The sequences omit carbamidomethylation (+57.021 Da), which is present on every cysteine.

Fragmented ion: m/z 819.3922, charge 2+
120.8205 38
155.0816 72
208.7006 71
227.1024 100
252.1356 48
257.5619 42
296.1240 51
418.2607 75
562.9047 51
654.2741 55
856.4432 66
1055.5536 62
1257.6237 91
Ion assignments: b(2) (155.0816); int PE (227.1024); b(3) (252.1356); y(4) (418.2607); b(7) (654.2741); y(7) (856.4432); y(9) (1055.5536); y(11) (1257.6237)
What it could be:
1) (+26)-AGPESDAQYQFTGIK (prob. 0.90)
PTMs: an acetaldehyde adduct on the N-terminus
Calculated monoisotopic mass: 1636.7733 Da
Cleavages seen: 7 of 14
Taxon: Homo sapiens

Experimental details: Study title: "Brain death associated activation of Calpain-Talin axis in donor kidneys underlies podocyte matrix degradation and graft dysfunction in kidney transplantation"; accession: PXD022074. Source species: Homo sapiens. Recorded for this sample: run type: fraction series; material: kidney cortex biopsy, pooled; fraction: gel slice 24. The proteins had been digested by trypsin. Run on Q Exactive HF.